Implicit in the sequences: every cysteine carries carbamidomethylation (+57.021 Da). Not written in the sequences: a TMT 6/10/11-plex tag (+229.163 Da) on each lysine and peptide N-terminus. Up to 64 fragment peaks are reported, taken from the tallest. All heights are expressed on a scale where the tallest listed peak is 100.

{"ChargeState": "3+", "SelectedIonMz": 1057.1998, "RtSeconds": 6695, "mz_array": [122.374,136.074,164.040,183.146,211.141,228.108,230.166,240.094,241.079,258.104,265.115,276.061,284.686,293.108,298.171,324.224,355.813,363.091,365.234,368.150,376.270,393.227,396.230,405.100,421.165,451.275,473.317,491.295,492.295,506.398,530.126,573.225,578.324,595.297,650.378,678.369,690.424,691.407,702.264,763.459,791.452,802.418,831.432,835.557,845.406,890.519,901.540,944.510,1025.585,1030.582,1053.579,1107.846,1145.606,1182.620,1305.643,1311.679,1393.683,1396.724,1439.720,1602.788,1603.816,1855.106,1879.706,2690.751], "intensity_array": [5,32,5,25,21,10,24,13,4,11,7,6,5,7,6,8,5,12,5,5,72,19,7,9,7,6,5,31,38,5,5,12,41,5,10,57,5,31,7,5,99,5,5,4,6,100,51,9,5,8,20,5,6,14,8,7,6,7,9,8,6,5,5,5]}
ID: YVWLVYEQEQPLSCDEPILSN[Deamidated]K
Confidence in the match: secure
Formula: C139[13C]8H223N29[15N]2O44S; Share of listed intensity explained: 86%; Bonds covered: 17 of 21; From protein: Phosphatidylethanolamine-binding protein 1 (Pebp1, P70296); Species: Mus musculus; Measured neutral mass: 3168.578 Da; Stretches of unproven order: Q8-E9, P11-S13, P17-I18
Assignments: 136.07 (immonium Y), 183.15 (int PL-CO), 211.14 (int PL), 230.17 (tag ion), 240.09 (int EQ-H2O), 258.10 (int EQ), 265.12 (int YE-CO), 276.06 (int CD), 293.11 (int YE), 298.17 (int PLS), 324.22 (int PIL), 363.09 (int SCD), 365.23 (a1), 376.27 (y1), 393.23 (b1), 405.10 (int CDE), 421.17 (int YEQ), 451.28 (y6 2+), 491.30 (y2), 492.30 (b2), 573.23 (int PLSCD), 578.32 (y3), 650.38 (a3), 678.37 (b3), 691.41 (y4), 702.26 (int PLSCDE), 763.46 (a4), 791.45 (b4), 890.52 (b5), 901.54 (y6), 1025.59 (a6), 1030.58 (y7), 1053.58 (b6), 1145.61 (y8), 1182.62 (b7), 1305.64 (y9), 1439.72 (b9), 1602.79 (y12)

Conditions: The sample analysed here came from Mus musculus. The sample: run type: fraction series; material: striatum; mixed conditions: vehicle + L-dopa and sitagliptin + L-dopa; fraction: fraction 05. The proteins were cleaved with trypsin. Setup: Orbitrap Exploris 240, HCD.